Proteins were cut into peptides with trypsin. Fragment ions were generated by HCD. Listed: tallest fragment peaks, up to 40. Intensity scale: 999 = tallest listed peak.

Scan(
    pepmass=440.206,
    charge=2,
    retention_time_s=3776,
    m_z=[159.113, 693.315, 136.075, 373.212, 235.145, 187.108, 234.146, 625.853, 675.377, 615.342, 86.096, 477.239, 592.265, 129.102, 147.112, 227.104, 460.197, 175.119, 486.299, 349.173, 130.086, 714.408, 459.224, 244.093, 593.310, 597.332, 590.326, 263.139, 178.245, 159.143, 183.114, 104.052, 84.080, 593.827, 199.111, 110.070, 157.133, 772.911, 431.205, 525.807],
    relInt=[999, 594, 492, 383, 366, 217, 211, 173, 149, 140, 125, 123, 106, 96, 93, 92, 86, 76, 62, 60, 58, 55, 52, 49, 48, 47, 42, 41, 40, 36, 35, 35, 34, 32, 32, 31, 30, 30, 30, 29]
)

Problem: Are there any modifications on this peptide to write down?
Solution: No reportable modification.

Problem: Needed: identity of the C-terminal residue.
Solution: Lysine [K].

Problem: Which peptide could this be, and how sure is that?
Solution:
- SVTDQDSK	0.99

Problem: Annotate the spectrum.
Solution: Imm-K-NH3 (84.080), y1-H2O (129.102), y1-NH3 (130.086), y1 (147.112), a2 (159.113), b2 (187.108), y2 (234.146), internal DQ (244.093), y3 (349.173), precursor-H2O^2 (431.205), y4-H2O (459.224), y4-NH3 (460.197), y4 (477.239), y5 (592.265), y6 (693.315)